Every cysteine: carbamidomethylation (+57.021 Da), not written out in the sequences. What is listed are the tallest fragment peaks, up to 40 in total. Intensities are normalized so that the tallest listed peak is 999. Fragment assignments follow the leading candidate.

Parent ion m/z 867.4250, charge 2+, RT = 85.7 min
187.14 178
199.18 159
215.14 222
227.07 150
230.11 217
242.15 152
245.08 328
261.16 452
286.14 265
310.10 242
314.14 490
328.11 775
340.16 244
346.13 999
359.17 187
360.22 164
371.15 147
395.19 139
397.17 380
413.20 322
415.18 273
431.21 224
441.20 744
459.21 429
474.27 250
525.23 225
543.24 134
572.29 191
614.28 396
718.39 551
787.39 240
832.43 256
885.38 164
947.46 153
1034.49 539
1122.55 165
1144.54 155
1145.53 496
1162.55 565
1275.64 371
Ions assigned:
187.14,int(TL-CO)
215.14,int(TL)
227.07,b2-H2O
242.15,int(IQ)
245.08,b2
261.16,y2
328.11,b3-H2O
346.13,b3
359.17,int(NPF)
360.22,y3
431.21,a4
441.20,b4-H2O
459.21,b4
474.27,y4
572.29,b5
718.39,y6
787.39,b7
832.43,y7
885.38,b8-NH3
947.46,y8
1034.49,y9
1144.54,y10-H2O
1145.53,y10-NH3
1162.55,y10
1275.64,y11
What it could be:
1. EDTLIQSDNPFNVNK, probability 0.99
Molecular formula: C74H116N20O28
Calculated mass: 1732.8268 Da
Precursor mass error: +5.0 ppm
Intensity explained: 70%
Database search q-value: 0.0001
Source protein: Proteasome-associated protein ECM29-like protein (A0A8R2R823)
Protein positions: 857-871
Taxon: Bombyx mori
Precursor neutral mass: 1732.835 Da

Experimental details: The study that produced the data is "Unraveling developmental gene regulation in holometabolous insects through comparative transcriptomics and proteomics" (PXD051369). The sample material stems from Bombyx mori. Recorded for this sample: material: whole animal; time: egg, freshly laid (white); stage: egg. Digestion of the proteins employed trypsin. Acquired on Orbitrap Exploris 480 with HCD.